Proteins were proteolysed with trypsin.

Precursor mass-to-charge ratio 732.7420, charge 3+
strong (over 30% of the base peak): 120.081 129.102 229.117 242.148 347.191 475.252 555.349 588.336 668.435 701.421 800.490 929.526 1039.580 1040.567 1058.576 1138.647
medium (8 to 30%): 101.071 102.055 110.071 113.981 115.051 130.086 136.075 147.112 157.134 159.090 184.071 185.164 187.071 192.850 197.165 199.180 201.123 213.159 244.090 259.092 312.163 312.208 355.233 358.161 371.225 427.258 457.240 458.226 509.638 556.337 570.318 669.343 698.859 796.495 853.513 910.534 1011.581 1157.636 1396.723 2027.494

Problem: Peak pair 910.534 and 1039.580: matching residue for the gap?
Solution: The spacing of 129.046 matches glutamate (E), whose residue mass is 129.043.

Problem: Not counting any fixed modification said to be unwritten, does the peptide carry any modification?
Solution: None.

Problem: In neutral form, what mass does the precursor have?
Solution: 2195.204 Da, from (m/z − 1.00728) × 3.

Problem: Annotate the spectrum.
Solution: {"b(10)": 1039.580, "y(5)": 588.336, "y(6)": 701.421, "y(9)": 1058.576, "y(8)": 929.526, "b(6)": 668.435, "y(7)": 800.490, "y(9)-H2O": 1040.567, "b(5)": 555.349, "y(4)": 475.252, "y(1)-H2O": 129.102, "y(3)": 347.191, "int LQ": 242.148, "int EV": 229.117, "b(11)": 1138.647, "immonium E": 102.055, "int EVE": 358.161, "b(7)": 796.495, "y(1)": 147.112, "y(4)-H2O": 457.240, "int EV-CO": 201.123, "y(10)": 1157.636, "y(4)-NH3": 458.226, "int EE": 259.092, "int VI": 213.159, "b(9)": 910.534, "int GGE": 244.090, "int GE": 187.071, "a(10)": 1011.581, "b(3)": 371.225, "b(8)^2+": 427.258, "y(5)-H2O": 570.318, "int LLQ": 355.233, "b(13)^2+": 698.859, "b(13)": 1396.723, "y(1)-NH3": 130.086, "b(8)": 853.513, "int GG": 115.051, "immonium Q": 101.071, "int VI-CO": 185.164}

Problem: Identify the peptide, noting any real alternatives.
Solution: KLEALLQGGEVEEVILQAEK, probability 99%

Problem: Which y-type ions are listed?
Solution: y1, y3, y4, y5, y6, y7, y8, y9 and y10.

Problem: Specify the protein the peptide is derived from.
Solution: NADH dehydrogenase [ubiquinone] 1 alpha subcomplex subunit 5 (Ndufa5, Q9CPP6), residues 67 to 86.

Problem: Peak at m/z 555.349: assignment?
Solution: m/z 555.349 is b(5): the first 5 residues (KLEAL), charge 1+.

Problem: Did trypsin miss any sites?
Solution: Missed after K1; count 1.